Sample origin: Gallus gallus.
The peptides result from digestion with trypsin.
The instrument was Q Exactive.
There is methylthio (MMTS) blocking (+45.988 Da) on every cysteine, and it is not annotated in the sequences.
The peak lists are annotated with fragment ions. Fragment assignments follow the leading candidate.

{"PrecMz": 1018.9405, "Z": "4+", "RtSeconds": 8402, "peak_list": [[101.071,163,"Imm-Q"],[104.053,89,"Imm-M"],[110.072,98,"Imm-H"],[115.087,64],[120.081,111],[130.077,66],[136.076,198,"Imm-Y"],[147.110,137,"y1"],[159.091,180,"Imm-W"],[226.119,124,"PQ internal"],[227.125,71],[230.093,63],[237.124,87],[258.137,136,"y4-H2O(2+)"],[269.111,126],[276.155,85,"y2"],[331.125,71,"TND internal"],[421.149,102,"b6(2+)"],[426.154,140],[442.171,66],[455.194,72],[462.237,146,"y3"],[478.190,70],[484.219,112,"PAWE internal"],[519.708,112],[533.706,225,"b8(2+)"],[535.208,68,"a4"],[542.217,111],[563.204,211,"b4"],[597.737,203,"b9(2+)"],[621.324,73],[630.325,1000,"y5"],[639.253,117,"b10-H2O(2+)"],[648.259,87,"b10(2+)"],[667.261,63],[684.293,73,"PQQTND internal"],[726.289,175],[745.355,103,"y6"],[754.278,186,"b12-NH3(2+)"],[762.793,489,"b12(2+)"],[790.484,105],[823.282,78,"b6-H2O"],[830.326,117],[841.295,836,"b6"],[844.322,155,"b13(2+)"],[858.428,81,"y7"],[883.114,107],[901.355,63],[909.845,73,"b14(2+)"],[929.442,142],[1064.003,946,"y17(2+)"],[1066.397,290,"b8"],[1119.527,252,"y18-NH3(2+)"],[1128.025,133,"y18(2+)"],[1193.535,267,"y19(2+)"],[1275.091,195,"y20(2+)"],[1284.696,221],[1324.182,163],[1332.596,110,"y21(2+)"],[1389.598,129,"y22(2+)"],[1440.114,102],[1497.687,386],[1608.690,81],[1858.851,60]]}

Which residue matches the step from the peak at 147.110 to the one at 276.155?
The gap equals 129.045 and corresponds to glutamate (E), which has a residue mass of 129.043.

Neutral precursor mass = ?
The expression (m/z − 1.00728) × 4 evaluates to 4071.733 Da.

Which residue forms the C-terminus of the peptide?
Lysine, i.e. K.

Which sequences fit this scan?
[+42.0106]-MDHHYDPQQTNDYMQPEEDWDRDLLLDPAWEK (confidence 99%)

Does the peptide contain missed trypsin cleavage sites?
The enzyme failed to cut after R22, giving a count of 1.

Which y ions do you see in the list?
y1, y2, y3, y5, y6, y7, y17, y18, y19, y20, y21 and y22.

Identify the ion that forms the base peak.
m/z 630.325 = y5; the last 5 residues (PAWEK), charge 1+.